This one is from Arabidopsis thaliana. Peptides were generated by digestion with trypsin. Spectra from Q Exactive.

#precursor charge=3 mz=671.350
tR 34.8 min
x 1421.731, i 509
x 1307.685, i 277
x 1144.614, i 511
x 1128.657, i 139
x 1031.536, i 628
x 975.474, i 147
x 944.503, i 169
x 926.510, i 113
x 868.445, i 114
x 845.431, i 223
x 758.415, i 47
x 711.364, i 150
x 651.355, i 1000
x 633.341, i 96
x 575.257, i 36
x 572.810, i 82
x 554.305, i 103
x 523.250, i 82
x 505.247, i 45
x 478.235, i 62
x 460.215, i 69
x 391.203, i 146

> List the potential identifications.
YLNSINYLSVGHPPFYK [confident, 99%]

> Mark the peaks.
{"391.203": "b3", "460.215": "b4-H2O", "478.235": "b4", "505.247": "int(PPFY)", "554.305": "y4", "572.810": "y10^2", "651.355": "y5", "711.364": "y12^2", "845.431": "y7", "868.445": "y15^2", "944.503": "y8", "1031.536": "y9", "1144.614": "y10", "1307.685": "y11", "1421.731": "y12"}

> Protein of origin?
NAD(P)H-quinone oxidoreductase subunit O, chloroplastic (ndhO, Q9S829), residues 88 to 104 (other genes whose proteins hold it: 2).